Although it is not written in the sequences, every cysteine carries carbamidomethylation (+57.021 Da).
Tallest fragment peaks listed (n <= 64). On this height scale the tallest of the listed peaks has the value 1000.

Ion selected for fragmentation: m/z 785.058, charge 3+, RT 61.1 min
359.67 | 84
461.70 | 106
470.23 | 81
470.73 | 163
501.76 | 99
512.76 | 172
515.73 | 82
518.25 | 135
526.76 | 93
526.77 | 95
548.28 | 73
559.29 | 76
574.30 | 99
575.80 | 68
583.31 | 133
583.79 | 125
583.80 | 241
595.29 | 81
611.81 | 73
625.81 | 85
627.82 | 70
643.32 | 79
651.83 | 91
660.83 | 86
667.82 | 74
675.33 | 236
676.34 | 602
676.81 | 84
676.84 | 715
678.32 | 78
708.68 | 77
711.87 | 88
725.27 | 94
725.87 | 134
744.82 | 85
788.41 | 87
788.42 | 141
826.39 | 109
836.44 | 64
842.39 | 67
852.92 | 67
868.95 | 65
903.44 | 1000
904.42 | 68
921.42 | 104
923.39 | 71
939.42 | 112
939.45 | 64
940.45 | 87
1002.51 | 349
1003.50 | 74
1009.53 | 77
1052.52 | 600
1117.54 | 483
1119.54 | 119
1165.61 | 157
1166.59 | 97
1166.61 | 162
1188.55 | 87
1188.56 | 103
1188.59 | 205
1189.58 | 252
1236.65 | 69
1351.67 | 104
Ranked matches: {"TIWDHATNLLADVDLDQDGLK": "90%"}
Modified residues: none
Chemical formula: C103H161N27O36
Bonds covered: 8 of 20
Protein: VCBS repeat-containing protein (NEF87_004126, A0ABY6HWT4)
Position in protein: 1091-1111
Protein's organism: Candidatus Lokiarchaeum
Residues the ladder does not order: T1-N8, D16-K21
Fragment matches: y8 903.44, b12(2+) 13C 676.84, b12(2+) 676.34, b9 1052.52, y10 1117.54, y9 1002.51, y6 675.33, b10 13C 1166.61, b10 1165.61, y7 788.42, b9-NH3(2+) 518.25, b13(2+) 725.87, b10(2+) 583.31, b8 939.42, b8-NH3(2+) 461.70, b12 1351.67, b8-H2O 921.42, y11 1188.56, y9(2+) 501.76, b10-H2O(2+) 574.30, b9(2+) 526.76, b8(2+) 470.23, b12-NH3(2+) 667.82, b11 1236.65

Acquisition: Sample from Candidatus Lokiarchaeum ossiferum. Recorded for this sample: material: formaldehyde-crosslinked cell lysate; treatment: IgG beads (control); extract: immunoprecipitation, on-bead digest. Digest: trypsin. The experiment used timsTOF HT as its mass spectrometer.